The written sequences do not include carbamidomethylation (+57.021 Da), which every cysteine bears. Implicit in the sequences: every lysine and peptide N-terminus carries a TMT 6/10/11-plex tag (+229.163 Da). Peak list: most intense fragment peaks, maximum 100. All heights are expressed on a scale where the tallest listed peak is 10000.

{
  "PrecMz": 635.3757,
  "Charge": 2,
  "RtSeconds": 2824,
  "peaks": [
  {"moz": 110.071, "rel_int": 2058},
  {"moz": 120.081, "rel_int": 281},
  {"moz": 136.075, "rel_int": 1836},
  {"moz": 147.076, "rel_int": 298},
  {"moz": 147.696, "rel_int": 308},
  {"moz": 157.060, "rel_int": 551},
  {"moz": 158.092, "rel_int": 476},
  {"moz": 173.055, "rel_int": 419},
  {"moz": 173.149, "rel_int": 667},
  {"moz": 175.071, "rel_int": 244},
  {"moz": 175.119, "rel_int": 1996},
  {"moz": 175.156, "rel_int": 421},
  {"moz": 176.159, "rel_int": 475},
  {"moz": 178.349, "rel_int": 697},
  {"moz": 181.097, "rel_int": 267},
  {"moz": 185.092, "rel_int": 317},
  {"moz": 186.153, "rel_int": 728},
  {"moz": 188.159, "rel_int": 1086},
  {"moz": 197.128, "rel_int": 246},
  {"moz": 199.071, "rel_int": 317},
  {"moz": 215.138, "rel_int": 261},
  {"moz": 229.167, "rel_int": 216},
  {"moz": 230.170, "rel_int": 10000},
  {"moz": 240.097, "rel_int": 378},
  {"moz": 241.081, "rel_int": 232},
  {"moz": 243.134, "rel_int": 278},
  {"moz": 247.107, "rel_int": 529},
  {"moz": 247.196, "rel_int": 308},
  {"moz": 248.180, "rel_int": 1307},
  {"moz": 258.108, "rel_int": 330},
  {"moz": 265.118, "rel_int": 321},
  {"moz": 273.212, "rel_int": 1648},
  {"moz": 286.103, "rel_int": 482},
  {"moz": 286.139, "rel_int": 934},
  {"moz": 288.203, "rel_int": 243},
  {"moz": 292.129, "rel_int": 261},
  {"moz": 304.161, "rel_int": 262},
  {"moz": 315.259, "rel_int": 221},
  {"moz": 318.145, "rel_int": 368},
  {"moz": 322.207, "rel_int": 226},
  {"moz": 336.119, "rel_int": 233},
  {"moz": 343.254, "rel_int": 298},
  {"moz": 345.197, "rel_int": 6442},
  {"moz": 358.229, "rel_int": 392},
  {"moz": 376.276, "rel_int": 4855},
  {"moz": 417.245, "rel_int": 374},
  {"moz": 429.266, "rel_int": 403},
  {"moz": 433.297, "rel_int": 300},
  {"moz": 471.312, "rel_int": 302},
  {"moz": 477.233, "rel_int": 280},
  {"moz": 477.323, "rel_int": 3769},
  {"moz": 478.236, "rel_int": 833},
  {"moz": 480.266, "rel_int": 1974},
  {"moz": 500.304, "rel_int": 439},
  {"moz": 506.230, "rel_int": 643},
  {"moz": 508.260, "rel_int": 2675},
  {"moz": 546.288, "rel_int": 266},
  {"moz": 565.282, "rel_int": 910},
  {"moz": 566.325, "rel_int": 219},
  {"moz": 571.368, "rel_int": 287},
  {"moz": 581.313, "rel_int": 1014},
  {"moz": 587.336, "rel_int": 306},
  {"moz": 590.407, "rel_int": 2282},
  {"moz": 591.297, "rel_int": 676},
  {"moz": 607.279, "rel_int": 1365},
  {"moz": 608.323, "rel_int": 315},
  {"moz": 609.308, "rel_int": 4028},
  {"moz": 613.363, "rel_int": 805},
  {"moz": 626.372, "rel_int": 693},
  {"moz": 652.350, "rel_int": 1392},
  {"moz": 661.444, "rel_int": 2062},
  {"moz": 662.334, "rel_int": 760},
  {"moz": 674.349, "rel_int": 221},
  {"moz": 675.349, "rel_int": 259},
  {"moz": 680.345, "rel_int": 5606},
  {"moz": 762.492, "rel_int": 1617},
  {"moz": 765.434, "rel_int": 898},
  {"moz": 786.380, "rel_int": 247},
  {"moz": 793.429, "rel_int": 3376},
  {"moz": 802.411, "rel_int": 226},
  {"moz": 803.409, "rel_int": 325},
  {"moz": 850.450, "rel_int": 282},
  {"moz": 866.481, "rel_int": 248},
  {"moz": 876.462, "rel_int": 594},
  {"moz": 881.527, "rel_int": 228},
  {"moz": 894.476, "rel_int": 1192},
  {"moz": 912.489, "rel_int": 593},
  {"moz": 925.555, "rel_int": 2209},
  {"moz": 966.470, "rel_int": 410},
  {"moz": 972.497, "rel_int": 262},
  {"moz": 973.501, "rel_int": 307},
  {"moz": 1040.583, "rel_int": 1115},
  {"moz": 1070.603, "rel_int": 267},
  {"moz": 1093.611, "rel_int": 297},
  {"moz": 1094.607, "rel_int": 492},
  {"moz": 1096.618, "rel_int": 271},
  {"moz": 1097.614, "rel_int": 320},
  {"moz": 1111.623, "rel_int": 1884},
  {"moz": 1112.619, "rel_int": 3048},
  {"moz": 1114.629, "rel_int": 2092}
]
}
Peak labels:
* 136.08 = Y immonium
* 197.13 = int. LT-H2O
* 215.14 = int. LT
* 230.17 = cleaved tag
* 247.11 = int. YT-H2O
* 265.12 = int. YT
* 345.20 = b1
* 376.28 = y1
* 477.32 = y2
* 480.27 = a2
* 508.26 = b2
* 581.31 = a3
* 590.41 = y3
* 591.30 = b3-H2O
* 609.31 = b3
* 626.37 = p-H2O++
* 652.35 = a4
* 661.44 = y4
* 662.33 = b4-H2O
* 680.35 = b4
* 762.49 = y5
* 765.43 = a5
* 793.43 = b5
* 866.48 = a6
* 876.46 = b6-H2O
* 894.48 = b6
* 925.56 = y6
Peptide: DYTALTK
How sure: near certain, 99%
Modifications: only the fixed ones; Chemical formula: C52[13C]8H98N10[15N]2O17; Mass error: -1.1 ppm; Bonds covered: 6 of 6; Order not fixed by the main ion series: none

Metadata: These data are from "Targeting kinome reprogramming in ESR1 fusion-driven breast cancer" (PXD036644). Organisms in this study: Homo sapiens and Mus musculus. The sample: material: patient-derived xenograft tumor; clinical group: ER-positive breast cancer; fraction: 04. Proteins were proteolysed with trypsin. Measured on LTQ Orbitrap (HCD).